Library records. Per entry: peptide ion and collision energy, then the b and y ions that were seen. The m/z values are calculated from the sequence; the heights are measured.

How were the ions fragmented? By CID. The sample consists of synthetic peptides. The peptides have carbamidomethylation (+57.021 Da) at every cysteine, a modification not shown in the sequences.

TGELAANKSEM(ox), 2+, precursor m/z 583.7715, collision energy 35
288.119(22) b3
382.128(9) y3
383.674(4) y7^2
401.203(22) b4
440.216(9) y8^2
472.240(35) b5
501.249(4) b10^2
504.737(9) y9^2
510.223(30) y4
543.277(22) b6
624.266(61) y5
657.320(4) b7
695.303(100) y6
766.340(78) y7
785.415(9) b8
872.447(9) b9
879.424(30) y8
1001.490(39) b10

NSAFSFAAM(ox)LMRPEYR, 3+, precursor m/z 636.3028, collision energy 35
202.082(7) b2
273.119(12) b3
338.182(4) y2
360.693(5) y5^2
420.188(7) b4
426.213(7) y6^2
482.755(2) y7^2
507.220(3) b5
556.273(6) y8^2
564.278(6) y4
591.792(16) y9^2
627.310(53) y10^2
654.288(1) b6
672.315(4) b12^2
700.844(35) y11^2
720.379(3) y5
725.325(2) b7
744.360(52) y12^2
785.363(3) b14^2
817.895(86) y13^2
853.413(100) y14^2
866.895(3) b15^2
896.929(4) y15^2
964.503(1) y7

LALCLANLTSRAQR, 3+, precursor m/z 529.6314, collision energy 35
185.128(7) b2
298.213(4) b3
309.178(2) y5^2
359.701(3) y6^2
416.243(2) y7^2
458.243(4) b4
473.265(7) y8^2
508.783(18) y9^2
565.325(36) y10^2
571.327(3) b5
642.364(2) b6
645.341(63) y11^2
701.883(100) y12^2
737.401(21) y13^2

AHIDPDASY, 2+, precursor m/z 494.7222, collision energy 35
182.081(48) y1
209.103(1) b2
267.637(2) b5^2
269.113(47) y2
322.187(4) b3
340.150(4) y3
360.669(3) b7^2
404.185(22) b8^2
437.214(14) b4
459.204(2) y8^2
534.267(2) b5
552.230(8) y5
649.294(7) b6
667.257(3) y6
720.331(73) b7
807.363(100) b8

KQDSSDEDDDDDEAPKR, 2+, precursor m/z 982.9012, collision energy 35
372.188(10) b3
400.267(37) y3
471.304(63) y4
473.217(2) y8^2
510.691(2) b9^2
546.252(8) b5
600.346(94) y5
625.718(10) b11^2
661.279(73) b6
715.373(100) y6
790.321(18) b7
797.311(22) y14^2
830.400(53) y7
831.798(33) b15^2
854.824(18) y15^2
905.348(61) b8
945.427(65) y8
1020.375(96) b9
1060.454(96) y9
1135.402(51) b10
1175.481(29) y10
1250.429(57) b11
1304.524(59) y11
1365.456(53) b12
1419.551(22) y12
1494.499(33) b13
1506.583(16) y13
1565.536(29) b14
1593.615(45) y14
1708.642(20) y15
1790.683(8) b16
1836.700(2) y16

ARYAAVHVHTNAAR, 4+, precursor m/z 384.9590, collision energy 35
175.119(14) y1
216.122(10) y4^2
228.146(5) b2
231.627(6) b4^2
246.156(18) y2
257.142(3) b7^3
267.145(32) b5^2
290.164(3) b8^3
302.495(67) y8^3
316.679(3) b6^2
317.193(67) y3
335.518(32) y9^3
359.197(11) y10^3
369.533(45) b10^3
385.209(1) b7^2
391.209(8) b3
407.548(47) b11^3
431.236(52) y4
434.743(20) b8^2
437.230(13) y12^3
453.239(69) y8^2
454.906(15) b13^3
462.246(23) b4
489.264(54) y13^3
502.773(24) y9^2
503.272(74) b9^2
532.284(23) y5
533.283(100) b5
538.291(18) y10^2
553.796(5) b10^2
573.810(2) y11^2
610.818(3) b11^2
632.352(53) b6
669.343(17) y6
768.411(3) y7
769.410(3) b7
868.479(11) b8

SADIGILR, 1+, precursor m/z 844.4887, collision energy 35
444.209(2) b5
458.309(2) y4
557.293(3) b6
571.393(100) y5
686.420(4) y6

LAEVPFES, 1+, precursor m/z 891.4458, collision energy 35
382.161(1) y3
413.239(2) b4
479.214(100) y4
578.282(8) y5
657.361(6) b6
707.325(3) y6
786.403(42) b7

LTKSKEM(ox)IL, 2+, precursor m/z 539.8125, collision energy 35
215.139(9) b2
245.186(7) y2
325.183(4) y5^2
343.234(8) b3
344.205(7) b6^2
392.221(7) y3
417.723(13) b7^2
430.266(9) b4
432.747(68) y7^2
474.265(100) b8^2
483.270(49) y8^2
521.264(18) y4
558.361(5) b5
649.359(9) y5
687.404(18) b6
736.391(51) y6
834.439(20) b7
864.486(26) y7
947.523(5) b8
965.534(3) y8

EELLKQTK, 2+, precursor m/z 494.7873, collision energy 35
259.092(15) b2
365.745(38) y6^2
372.177(54) b3
376.219(15) y3
421.735(31) b7^2
430.266(38) y7^2
504.314(100) y4
617.398(23) y5
730.482(31) y6
842.462(23) b7

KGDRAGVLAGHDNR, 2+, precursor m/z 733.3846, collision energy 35
289.162(46) y2
404.189(2) y3
457.252(4) b4
541.248(4) y4
583.313(60) y11^2
585.310(2) b6
598.269(4) y5
640.826(4) y12^2
646.329(5) b13^2
669.306(14) y6
684.379(6) b7
782.390(4) y7
797.463(4) b8
868.500(3) b9
925.521(5) b10
938.480(8) y9
1009.517(12) y10
1062.580(6) b11
1177.607(100) b12
1291.650(2) b13

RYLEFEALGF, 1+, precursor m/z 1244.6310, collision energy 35
433.256(6) b3
536.271(2) y5
562.298(46) b4
709.367(17) b5
812.383(1) y7
838.409(100) b6
909.446(22) b7
925.467(1) y8
1022.531(19) b8
1079.552(97) b9
1088.530(1) y9

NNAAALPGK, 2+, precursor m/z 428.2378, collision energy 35
147.113(2) y1
204.134(3) y2
229.093(58) b2
278.676(2) y6^2
300.130(62) b3
301.187(90) y3
314.195(2) y7^2
371.167(34) b4
414.271(32) y4
442.204(11) b5
485.308(56) y5
555.289(27) b6
556.345(100) y6
627.382(82) y7
652.341(3) b7
709.363(2) b8
741.425(1) y8